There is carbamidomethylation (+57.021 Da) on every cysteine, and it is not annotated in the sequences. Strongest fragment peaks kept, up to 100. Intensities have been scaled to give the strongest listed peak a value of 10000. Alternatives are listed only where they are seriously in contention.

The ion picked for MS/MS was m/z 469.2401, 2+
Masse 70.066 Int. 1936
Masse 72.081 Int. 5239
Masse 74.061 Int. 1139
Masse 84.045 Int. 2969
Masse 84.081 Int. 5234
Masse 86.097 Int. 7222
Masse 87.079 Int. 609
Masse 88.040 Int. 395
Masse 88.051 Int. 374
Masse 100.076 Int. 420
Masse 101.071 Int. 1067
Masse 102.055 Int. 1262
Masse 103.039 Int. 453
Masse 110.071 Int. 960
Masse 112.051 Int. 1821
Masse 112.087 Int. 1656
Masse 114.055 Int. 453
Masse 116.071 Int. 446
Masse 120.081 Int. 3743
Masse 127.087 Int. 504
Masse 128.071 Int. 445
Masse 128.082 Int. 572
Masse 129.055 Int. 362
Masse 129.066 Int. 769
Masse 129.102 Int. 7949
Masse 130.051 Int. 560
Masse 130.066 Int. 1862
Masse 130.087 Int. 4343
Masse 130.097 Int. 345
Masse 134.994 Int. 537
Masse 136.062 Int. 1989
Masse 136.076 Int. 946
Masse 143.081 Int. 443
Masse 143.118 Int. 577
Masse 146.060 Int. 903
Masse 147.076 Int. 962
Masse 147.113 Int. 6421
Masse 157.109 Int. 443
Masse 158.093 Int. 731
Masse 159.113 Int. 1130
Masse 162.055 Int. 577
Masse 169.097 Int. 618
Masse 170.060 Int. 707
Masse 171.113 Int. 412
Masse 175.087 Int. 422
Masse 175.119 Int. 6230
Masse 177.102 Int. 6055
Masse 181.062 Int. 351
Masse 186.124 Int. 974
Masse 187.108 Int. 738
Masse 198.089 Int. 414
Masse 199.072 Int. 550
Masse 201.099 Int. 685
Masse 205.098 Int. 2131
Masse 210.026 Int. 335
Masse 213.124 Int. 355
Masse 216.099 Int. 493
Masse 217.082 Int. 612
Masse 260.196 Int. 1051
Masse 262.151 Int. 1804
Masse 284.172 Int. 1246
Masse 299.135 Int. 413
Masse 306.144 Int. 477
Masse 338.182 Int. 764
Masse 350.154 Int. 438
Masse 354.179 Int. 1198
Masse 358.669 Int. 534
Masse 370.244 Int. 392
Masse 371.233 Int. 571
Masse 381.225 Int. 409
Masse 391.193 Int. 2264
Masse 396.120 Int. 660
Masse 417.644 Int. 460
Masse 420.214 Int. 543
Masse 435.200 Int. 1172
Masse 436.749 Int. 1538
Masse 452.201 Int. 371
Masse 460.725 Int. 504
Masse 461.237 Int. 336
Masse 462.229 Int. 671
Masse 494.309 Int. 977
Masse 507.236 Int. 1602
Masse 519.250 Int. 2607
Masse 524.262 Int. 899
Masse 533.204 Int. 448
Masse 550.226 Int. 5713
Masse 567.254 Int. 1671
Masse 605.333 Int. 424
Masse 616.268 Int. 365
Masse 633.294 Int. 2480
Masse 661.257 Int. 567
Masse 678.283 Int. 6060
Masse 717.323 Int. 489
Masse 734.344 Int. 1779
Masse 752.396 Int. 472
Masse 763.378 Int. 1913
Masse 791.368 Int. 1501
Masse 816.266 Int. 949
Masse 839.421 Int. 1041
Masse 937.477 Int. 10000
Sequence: RYDDQLK [secure, 98%]
PTMs: none | Molecular formula: C40H64N12O14 | Protein: 26S proteasome subunit RPT4 (RPT4, P53549) | Location: 69-75 | Organism: Saccharomyces cerevisiae
Peak annotations: {"84.045": "Imm-Q-NH3", "84.081": "Imm-K-NH3", "86.097": "Imm-L/I", "88.040": "Imm-D", "101.071": "Imm-Q", "112.087": "Imm-R-NH3", "129.102": "y1-H2O", "130.087": "y1-NH3", "136.076": "Imm-Y", "147.113": "y1", "260.196": "y2", "370.244": "y3-H2O", "371.233": "y3-NH3", "391.193": "y6++", "435.200": "b3", "460.725": "p-NH3++", "533.204": "b4-NH3", "550.226": "b4", "661.257": "b5-NH3", "678.283": "b5", "763.378": "a6", "791.368": "b6", "937.477": "p"}

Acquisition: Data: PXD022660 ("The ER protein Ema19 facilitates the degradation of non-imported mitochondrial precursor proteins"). Organisms in this study: Chlamydomonas reinhardtii and Saccharomyces cerevisiae. Conditions of this sample: material: cell lysate; medium: full medium with 2% glucose; extract: GFP-Trap co-immunoprecipitation, on-bead tryptic digest. Enzymatic digestion was performed using trypsin. What were the spectra measured on? Q Exactive HF. The software merged each recognised isotope cluster into one peak at charge 1.